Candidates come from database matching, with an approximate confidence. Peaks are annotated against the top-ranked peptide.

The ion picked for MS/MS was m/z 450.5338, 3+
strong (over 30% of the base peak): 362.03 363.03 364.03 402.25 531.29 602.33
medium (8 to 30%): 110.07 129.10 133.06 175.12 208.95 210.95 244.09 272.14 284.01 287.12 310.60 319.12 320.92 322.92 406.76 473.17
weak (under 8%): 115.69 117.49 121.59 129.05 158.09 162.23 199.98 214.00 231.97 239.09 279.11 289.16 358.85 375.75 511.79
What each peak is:
175.12: y1
289.16: y2
402.25: y3
531.29: y4
602.33: y5
244.09: b2
473.17: b4
158.09: y1-NH3
272.14: y2-NH3
Ranking:
1. DQDNM(ox)QAELNR (confidence 99%)
Modified residues: oxidation on M5
Elemental formula: C51H84N18O23S
Precursor mass error: +8.8 ppm
Share of listed intensity explained: 46%
Bonds covered: 7 of 10
Protein's organism: Homo sapiens

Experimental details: Organism of origin: Homo sapiens. Digest: trypsin. Note that fragmentation was by HCD.